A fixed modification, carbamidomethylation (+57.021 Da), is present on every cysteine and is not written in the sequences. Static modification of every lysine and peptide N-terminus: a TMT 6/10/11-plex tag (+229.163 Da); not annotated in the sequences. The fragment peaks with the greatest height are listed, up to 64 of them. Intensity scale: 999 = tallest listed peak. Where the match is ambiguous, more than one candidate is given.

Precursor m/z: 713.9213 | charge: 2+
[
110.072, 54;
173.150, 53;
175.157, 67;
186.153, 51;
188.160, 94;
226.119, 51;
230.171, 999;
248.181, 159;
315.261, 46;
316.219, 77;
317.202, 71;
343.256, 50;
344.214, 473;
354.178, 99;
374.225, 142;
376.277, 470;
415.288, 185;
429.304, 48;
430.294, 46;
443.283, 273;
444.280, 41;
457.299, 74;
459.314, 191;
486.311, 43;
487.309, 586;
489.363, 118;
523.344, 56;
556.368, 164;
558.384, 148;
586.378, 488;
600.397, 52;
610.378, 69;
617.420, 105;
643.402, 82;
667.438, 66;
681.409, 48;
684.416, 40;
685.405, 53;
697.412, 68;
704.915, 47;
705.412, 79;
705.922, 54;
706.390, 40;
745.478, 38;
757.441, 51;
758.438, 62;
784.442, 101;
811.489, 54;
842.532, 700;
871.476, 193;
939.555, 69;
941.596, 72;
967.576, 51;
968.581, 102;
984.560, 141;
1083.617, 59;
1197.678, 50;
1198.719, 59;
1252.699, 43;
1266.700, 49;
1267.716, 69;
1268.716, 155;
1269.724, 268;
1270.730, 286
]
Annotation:
- 376.277: y1 +K
- 523.344: y2 +F
- 610.378: y3 +S
- 697.412: y4 +S
- 784.442: y5 +S
- 871.476: y6 +S
- 984.560: y7 +I
- 344.214: b1 +N
- 443.283: b2 +V
- 556.368: b3 +I
- 643.402: b4 +S
- 316.219: a1
- 415.288: a2
- 704.915: p-18(2+)
- 705.412: p-17(2+)
- 230.171: cleaved tag
Interpretation: NVISSSSFK
How sure: confident, 99%
Mods: only the fixed ones | Molecular formula: C58[13C]8H109N13[15N]2O19 | Calculated monoisotopic mass: 1425.8233 Da | Precursor error: +3.3 ppm | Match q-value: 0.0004 | Protein match: COP9 signalosome complex subunit 1 (GPS1, Q13098) | Taxon: Homo sapiens | Stretches of unproven order: none
Another precursor seems to contribute: SGLVPQQIK, 2+, precursor 714.46. Ions: b2 374.225, b3 487.309, y2 489.363, b4 586.378, y3 617.420, y4 745.478, b6 811.489, y5 842.532, b7 939.555, y6 941.596

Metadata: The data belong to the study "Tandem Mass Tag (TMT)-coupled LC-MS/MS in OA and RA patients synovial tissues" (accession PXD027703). Derived from Homo sapiens. Sample conditions: run type: fraction series; material: synovial tissue; mixed groups: rheumatoid arthritis pools and osteoarthritis pools; extract: high pH reversed-phase peptide fraction. Digested with trypsin. The spectra come from Q Exactive, and fragmentation was by HCD.